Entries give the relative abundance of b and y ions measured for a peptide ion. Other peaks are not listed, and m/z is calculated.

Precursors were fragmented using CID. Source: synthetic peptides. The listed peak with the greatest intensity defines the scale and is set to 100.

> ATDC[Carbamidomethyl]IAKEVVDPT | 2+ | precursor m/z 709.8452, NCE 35
217.118 22 = y2+
332.145 33 = y3+
431.214 5 = y4+
494.742 3 = b9++
530.282 3 = y5+
544.276 3 = b10++
561.234 4 = b5+
566.289 1 = y10++
601.790 13 = b11++
632.271 6 = b6+
650.316 24 = b12++
659.325 5 = y6+
760.366 3 = b7+
787.420 6 = y7+
858.457 8 = y8+
889.408 5 = b8+
971.541 2 = y9+
988.477 28 = b9+
1087.545 93 = b10+
1202.572 100 = b11+

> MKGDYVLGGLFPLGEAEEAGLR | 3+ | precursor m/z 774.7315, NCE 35
288.203 2 = y2+
345.224 8 = y3+
347.665 1 = b6++
416.262 10 = y4+
432.191 1 = b4+
461.229 2 = b9++
466.228 1 = y9++
517.771 4 = b10++
545.304 15 = y5+
571.296 100 = y11++
591.305 12 = b11++
595.254 3 = b5+
639.831 5 = b12++
644.830 50 = y12++
674.347 29 = y6+
694.323 12 = b6+
696.373 19 = b13++
701.372 1 = y13++
724.884 7 = b14++
729.883 6 = y14++
745.384 32 = y7+
758.394 20 = y15++
789.405 7 = b15++
807.407 17 = b7+
814.936 14 = y16++
824.924 11 = b16++
864.428 6 = b8+
874.427 19 = y8+
889.445 12 = b17++
921.450 8 = b9+
931.448 66 = y9+
946.002 3 = y18++
953.966 15 = b18++
989.485 14 = b19++
1003.515 2 = y19++
1017.996 9 = b20++
1032.026 4 = y20++
1034.534 28 = b10+
1044.532 12 = y10+
1074.538 6 = b21++
1141.585 81 = y11+
1181.602 69 = b11+
1278.655 1 = b12+
1288.653 7 = y12+
1391.739 2 = b13+

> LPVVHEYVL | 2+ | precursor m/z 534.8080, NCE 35
211.144 4 = b2+
231.170 13 = y2+
310.213 2 = b3+
394.234 2 = y3+
409.281 3 = b4+
419.727 25 = b7++
429.740 1 = y7++
469.261 100 = b8++
478.266 41 = y8++
523.276 2 = y4+
546.340 6 = b5+
660.335 5 = y5+
675.382 7 = b6+
759.404 5 = y6+
838.446 41 = b7+
858.472 11 = y7+
937.514 55 = b8+
955.525 7 = y8+

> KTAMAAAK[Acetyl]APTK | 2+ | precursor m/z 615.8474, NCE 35
230.150 9 = b2+
248.160 4 = y2+
301.187 4 = b3+
345.213 38 = y3+
416.250 33 = y4+
432.228 12 = b4+
443.744 2 = b9++
465.758 2 = y9++
501.276 1 = y10++
503.265 23 = b5+
542.795 4 = b11++
551.800 3 = y11++
574.302 26 = b6+
586.356 35 = y5+
645.339 16 = b7+
657.393 64 = y6+
728.430 90 = y7+
799.467 91 = y8+
815.444 27 = b8+
886.482 49 = b9+
930.508 38 = y9+
983.534 3 = b10+
1001.545 79 = y10+
1084.582 28 = b11+
1102.593 100 = y11+

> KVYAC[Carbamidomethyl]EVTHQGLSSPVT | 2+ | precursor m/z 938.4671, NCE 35
316.187 7 = y3+
403.219 4 = y4+
462.271 2 = b4+
608.793 1 = b10++
622.302 1 = b5+
637.303 3 = b11++
660.356 3 = y7+
693.845 10 = b12++
707.835 1 = y13++
737.361 8 = b13++
751.344 4 = b6+
780.877 18 = b14++
788.415 4 = y8+
824.885 2 = y15++
829.404 10 = b15++
850.413 10 = b7+
874.420 2 = y16++
878.938 100 = b16++
925.474 6 = y9+
951.460 4 = b8+
1026.521 10 = y10+
1088.519 13 = b9+
1125.590 4 = y11+
1216.578 12 = b10+
1254.632 3 = y12+
1273.599 4 = b11+
1386.683 16 = b12+
1414.663 4 = y13+
1473.715 8 = b13+
1485.700 3 = y14+
1560.748 16 = b14+
1648.764 3 = y15+

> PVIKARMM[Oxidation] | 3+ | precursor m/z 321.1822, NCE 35
166.053 6 = y1+
197.128 16 = b2+
227.101 3 = y3++
310.213 6 = b3+
326.667 6 = y5++
383.209 100 = y6++
398.747 10 = b7++
432.743 87 = y7++
453.195 3 = y3+
509.345 3 = b5+
524.232 6 = y4+

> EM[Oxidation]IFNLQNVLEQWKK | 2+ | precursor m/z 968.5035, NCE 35
390.169 10 = b3+
461.287 30 = y3+
589.346 40 = y4+
700.388 30 = y11++
718.388 70 = y5+
764.365 30 = b6+
773.922 60 = y12++
830.464 80 = y13++
831.472 100 = y6+
895.451 10 = b14++
903.982 20 = y14++
930.541 30 = y7+
1044.584 70 = y8+
1105.535 20 = b9+
1172.642 70 = y9+
1218.619 20 = b10+
1285.726 50 = y10+
1347.661 10 = b11+
1399.769 60 = y11+
1546.838 30 = y12+

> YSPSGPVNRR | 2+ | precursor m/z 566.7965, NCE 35
175.119 9 = y1+
251.103 4 = b2+
321.196 3 = y5++
331.220 3 = y2+
349.706 11 = y6++
393.222 3 = y7++
441.749 100 = y8++
445.263 2 = y3+
485.265 26 = y9++
492.209 2 = b5+
544.331 5 = y4+
641.384 4 = y5+
698.406 4 = y6+
785.438 3 = y7+
882.490 4 = y8+
958.474 11 = b9+

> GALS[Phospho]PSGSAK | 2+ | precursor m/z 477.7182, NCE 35
147.113 1 = y1+
218.150 2 = y2+
242.150 6 = b3+
305.182 2 = y3+
362.203 4 = y4+
409.148 6 = b4+
413.689 100 = y8++
449.235 7 = y5+
546.288 39 = y6+
593.233 1 = b6+
713.287 33 = y7+
808.324 1 = b9+
826.371 8 = y8+

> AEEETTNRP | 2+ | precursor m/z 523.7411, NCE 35
201.087 24 = b2+
244.135 3 = y4++
272.172 31 = y2+
294.659 3 = y5++
330.130 6 = b3+
359.180 10 = y6++
386.215 30 = y3+
423.701 29 = y7++
459.172 8 = b4+
466.209 100 = b8++
487.262 35 = y4+
488.223 48 = y8++
560.220 18 = b5+
588.310 37 = y5+
661.268 6 = b6+
717.353 16 = y6+
846.395 42 = y7+
931.412 87 = b8+